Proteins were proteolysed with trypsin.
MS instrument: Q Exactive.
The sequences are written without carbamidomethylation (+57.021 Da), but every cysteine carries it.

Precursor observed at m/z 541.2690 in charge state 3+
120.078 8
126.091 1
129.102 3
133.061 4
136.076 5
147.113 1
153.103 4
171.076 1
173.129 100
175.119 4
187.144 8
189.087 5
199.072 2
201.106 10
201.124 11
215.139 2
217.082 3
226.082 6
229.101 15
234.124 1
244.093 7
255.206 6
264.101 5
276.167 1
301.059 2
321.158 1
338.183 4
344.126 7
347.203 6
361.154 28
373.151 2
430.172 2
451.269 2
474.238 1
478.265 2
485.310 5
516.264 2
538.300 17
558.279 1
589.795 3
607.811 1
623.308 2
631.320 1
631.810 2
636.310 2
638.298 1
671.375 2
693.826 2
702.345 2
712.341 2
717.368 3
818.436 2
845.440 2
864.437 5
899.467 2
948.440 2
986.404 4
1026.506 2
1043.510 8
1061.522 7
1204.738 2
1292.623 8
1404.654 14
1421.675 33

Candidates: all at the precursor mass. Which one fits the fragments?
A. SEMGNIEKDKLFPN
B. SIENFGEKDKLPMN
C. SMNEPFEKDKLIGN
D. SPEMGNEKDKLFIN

B: SIENFGEKDKLPMN. How many b and y ions does each candidate match? 3 for A, 11 for B, 1 for C and 1 for D.

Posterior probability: 0.99
Fragment matches:
133.061  y1
264.101  y2
361.154  y3
474.238  y4
717.368  y6
516.264  y9^2+
589.795  y10^2+
1292.623  y11
1421.675  y12
201.124  b2
631.320  b11^2+
344.126  y3-17
638.298  y11-17^2+
1404.654  y12-17
702.345  y12-18^2+
173.129  a2
201.106  int. PM-28
226.082  int. EN-18
229.101  int. PM
244.093  int. EN
485.310  int. KDKL
120.078  F immonium